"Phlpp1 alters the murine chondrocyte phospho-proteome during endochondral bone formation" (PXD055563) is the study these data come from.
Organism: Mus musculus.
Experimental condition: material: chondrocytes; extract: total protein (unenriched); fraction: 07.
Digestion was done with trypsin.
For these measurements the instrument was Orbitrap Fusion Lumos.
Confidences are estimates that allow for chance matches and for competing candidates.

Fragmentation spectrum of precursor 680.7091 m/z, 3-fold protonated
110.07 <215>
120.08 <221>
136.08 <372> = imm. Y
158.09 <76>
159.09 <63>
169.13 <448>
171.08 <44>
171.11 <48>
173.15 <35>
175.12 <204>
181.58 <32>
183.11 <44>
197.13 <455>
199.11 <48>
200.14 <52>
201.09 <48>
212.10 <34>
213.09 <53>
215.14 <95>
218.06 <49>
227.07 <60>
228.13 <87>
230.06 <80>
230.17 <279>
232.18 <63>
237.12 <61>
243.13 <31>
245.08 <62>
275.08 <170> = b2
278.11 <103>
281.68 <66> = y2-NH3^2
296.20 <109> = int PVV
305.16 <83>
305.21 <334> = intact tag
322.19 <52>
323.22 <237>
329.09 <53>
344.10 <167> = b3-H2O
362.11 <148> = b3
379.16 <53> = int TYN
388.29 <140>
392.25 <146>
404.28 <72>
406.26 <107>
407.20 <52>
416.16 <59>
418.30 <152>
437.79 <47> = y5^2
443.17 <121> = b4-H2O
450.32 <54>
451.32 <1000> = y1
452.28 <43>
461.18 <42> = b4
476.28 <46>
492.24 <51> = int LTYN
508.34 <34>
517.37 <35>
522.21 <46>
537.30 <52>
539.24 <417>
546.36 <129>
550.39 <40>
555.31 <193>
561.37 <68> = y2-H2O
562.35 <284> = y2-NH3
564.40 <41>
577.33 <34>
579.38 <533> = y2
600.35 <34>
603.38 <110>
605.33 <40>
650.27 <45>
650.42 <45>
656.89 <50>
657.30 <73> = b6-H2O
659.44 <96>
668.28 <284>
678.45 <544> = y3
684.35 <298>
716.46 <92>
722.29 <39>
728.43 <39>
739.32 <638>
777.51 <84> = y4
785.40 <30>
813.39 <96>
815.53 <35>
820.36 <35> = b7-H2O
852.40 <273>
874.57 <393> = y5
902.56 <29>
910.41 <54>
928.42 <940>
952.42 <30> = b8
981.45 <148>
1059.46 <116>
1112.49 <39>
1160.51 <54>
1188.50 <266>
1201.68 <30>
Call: C(cam)NSVLTYNLTPVVQK(tmtpro) - 0.99
Monoisotopic mass: 2039.1046 Da; Precursor mass error: +0.4 ppm; Intensity explained: 34%; Cleavages seen: 9 of 14; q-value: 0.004; Stretches of unproven order: C1-N2, L5-N8, L9-T10